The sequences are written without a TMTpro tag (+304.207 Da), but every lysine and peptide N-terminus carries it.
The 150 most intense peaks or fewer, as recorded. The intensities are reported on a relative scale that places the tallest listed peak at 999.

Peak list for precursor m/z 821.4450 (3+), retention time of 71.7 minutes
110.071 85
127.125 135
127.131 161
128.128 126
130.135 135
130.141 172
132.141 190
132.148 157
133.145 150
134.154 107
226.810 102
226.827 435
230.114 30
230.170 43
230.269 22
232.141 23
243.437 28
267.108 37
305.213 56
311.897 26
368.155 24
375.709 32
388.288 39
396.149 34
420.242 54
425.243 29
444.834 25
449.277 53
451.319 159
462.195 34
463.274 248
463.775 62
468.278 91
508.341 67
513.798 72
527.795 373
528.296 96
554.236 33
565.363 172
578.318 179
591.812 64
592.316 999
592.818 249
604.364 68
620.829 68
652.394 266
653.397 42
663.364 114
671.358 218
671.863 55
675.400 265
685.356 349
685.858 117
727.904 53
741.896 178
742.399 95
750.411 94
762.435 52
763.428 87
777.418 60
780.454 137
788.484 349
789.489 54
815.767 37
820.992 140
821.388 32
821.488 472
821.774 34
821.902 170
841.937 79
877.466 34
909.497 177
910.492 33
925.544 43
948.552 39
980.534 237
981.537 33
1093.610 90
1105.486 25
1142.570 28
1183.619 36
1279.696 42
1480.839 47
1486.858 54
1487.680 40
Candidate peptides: {"DLAAIHEEWLAEQSGGK": "almost certain"}
Modified residues: only the fixed ones
Cleavages seen: 15 of 16
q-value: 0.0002
Protein match: Putative fibronectin/fibrinogen-binding protein (Bd1021, Q6MP44)
Residues: 158-174
Taxon: Bdellovibrio bacteriovorus
Annotated peaks: y1 = 451.32 | y2 = 508.34 | y3 = 565.36 | y4 = 652.39 | y5 = 780.45 | y6 = 909.50 | y7 = 980.53 | y8 = 1093.61 | y9 = 1279.70 | b1 = 420.24 | b3 = 604.36 | b4 = 675.40 | b5 = 788.48 | b6 = 925.54 | b6++ = 463.27 | b7++ = 527.80 | b8 = 1183.62 | b8++ = 592.32 | b9++ = 685.36 | b10++ = 741.90 | b11++ = 777.42 | b12++ = 841.94 | y5-H2O = 762.44 | y5-NH3 = 763.43 | p-NH3+++ = 815.77 | internal HE = 267.11 | internal HEE = 396.15 | Imm-H = 110.07 | cleaved tag = 305.21 | reporter = 127.13 | reporter = 127.13 | reporter = 128.13 | reporter = 130.14 | reporter = 130.14 | reporter = 132.14 | reporter = 132.15 | reporter = 133.15 | reporter = 134.15 | b6++ iso1 = 463.78 | b7++ iso1 = 528.30 | b8++ iso1 = 592.82 | y4 iso1 = 653.40 | b9++ iso1 = 685.86 | b10++ iso1 = 742.40 | b5 iso1 = 789.49 | y7 iso1 = 981.54

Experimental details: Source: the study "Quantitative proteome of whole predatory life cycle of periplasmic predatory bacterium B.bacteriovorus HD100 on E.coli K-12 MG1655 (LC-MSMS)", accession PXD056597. Sample source (organism): Bdellovibrio bacteriovorus HD100. Sample details: strain: HD100 and K-12 MG1655; material: cell pellet; genotype: wild type; medium: Ca/HEPES buffer. Proteolysis was carried out with trypsin. For these measurements the instrument was Orbitrap Fusion Lumos.